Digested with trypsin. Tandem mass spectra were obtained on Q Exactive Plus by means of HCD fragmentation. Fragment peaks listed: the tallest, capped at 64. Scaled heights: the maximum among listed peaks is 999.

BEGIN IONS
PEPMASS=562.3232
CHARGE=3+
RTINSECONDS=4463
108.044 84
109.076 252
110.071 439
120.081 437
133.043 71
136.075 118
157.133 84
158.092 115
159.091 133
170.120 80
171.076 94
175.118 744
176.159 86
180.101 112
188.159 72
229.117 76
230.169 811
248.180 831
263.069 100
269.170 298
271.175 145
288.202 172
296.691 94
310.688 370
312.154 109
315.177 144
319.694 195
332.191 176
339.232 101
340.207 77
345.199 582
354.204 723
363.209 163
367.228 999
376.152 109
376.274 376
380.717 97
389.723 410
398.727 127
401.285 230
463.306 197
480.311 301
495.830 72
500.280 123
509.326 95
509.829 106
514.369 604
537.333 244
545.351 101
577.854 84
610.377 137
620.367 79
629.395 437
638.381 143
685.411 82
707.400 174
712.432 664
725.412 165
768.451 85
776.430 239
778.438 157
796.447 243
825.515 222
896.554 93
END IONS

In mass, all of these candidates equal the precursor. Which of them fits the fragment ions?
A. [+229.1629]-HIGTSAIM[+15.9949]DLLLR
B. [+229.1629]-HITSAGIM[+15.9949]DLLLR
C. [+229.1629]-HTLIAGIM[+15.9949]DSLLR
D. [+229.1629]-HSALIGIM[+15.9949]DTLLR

It is A, [+229.1629]-HIGTSAIM[+15.9949]DLLLR.

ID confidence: secure
Ion assignments: 175.118: y1, 288.202: y2, 401.285: y3, 514.369: y4, 629.395: y5, 776.430: y6, 367.228: b1, 480.311: b2, 537.333: b3, 269.170: b3^2+, 638.381: b4, 319.694: b4^2+, 725.412: b5, 363.209: b5^2+, 796.447: b6, 398.727: b6^2+, 158.092: y1-NH3, 271.175: y2-NH3, 712.432: y6-CH4SO, 825.515: y7-CH4SO, 896.554: y8-CH4SO, 620.367: b4-H2O, 310.688: b4-H2O^2+, 707.400: b5-H2O, 354.204: b5-H2O^2+, 778.438: b6-H2O, 389.723: b6-H2O^2+, 339.232: a1, 768.451: a6, 229.117: DL internal, 263.069: M[+15.9949]D internal, 376.152: IM[+15.9949]D internal, 110.071: imm. H, 230.169: whole tag